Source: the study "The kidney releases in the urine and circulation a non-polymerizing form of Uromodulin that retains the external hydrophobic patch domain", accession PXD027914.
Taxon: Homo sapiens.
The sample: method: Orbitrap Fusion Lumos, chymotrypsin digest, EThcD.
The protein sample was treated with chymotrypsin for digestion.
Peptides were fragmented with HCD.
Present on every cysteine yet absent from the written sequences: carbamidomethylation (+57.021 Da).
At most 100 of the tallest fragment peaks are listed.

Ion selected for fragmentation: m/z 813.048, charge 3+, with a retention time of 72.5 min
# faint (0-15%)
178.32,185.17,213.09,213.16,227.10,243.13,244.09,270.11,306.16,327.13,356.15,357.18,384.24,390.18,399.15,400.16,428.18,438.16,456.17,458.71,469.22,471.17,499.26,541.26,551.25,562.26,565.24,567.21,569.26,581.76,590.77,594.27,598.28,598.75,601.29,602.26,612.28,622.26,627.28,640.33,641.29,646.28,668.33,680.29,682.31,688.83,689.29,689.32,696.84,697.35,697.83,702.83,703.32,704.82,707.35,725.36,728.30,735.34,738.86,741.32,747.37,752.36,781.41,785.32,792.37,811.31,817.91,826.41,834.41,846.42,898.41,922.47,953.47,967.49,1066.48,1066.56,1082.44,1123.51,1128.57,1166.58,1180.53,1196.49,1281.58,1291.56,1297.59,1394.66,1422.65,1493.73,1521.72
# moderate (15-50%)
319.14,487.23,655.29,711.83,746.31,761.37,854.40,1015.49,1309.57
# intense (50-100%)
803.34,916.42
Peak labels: y2 +HY 319.14, y3 +A 390.18, y4 +P 487.23, y5 +D 602.26, y6 +S 689.29, y7 +G 746.31, y8 +G 803.34, y9 +L 916.42, y9^2 458.71, y10 +V 1015.49, y11 +L 1128.57, y16^2 792.37, b3 +LNR 384.24, b4 +D 499.26, b6 +PE 725.36, b7 +E 854.40, b9 +PD 1066.48, b10 +G 1123.51, b10^2 562.26, b11 +G 1180.53, b11^2 590.77, b12 +E 1309.57, b12^2 655.29, b13 +L 1422.65, b13^2 711.83, b14 +V 1521.72, b14^2 761.37, b15^2 +L 817.91, b16^2 +G 846.42, y4-H2O 469.22, y7-H2O 728.30, y8-H2O 785.32, y9-H2O 898.41, b6-H2O 707.35, b11-H2O^2 581.76, b12-H2O 1291.56, b12-H2O^2 646.28, b13-H2O^2 702.83, b13-NH3^2 703.32, b14-H2O^2 752.36, a7 826.41, a12 1281.58, a13 1394.66, a14 1493.73, int LV-CO 185.17, int DP 213.09, int LV 213.16, int PE 227.10, int EL 243.13, int GGE 244.09, int PDG 270.11, int PAH 306.16, int PDGG 327.13, int PEE 356.15, int GGEL 357.18, int EPDG 399.15, int PDGGE 456.17, int DPEE 471.17, int PDGGEL 569.26
Ranked matches: {"LNRDPEEPDGGELVLGGSDPAHY": 0.99}
Modified residues: none | Chemical formula: C104H157N29O39 | Intensity explained: 85% | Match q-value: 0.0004 | Protein: Napsin-A (NAPSA, O96009) | Taxon: Homo sapiens | Precursor neutral mass: 2436.122 Da | Residues the ladder does not order: L1-R3, P5-E6, P8-D9, H22-Y23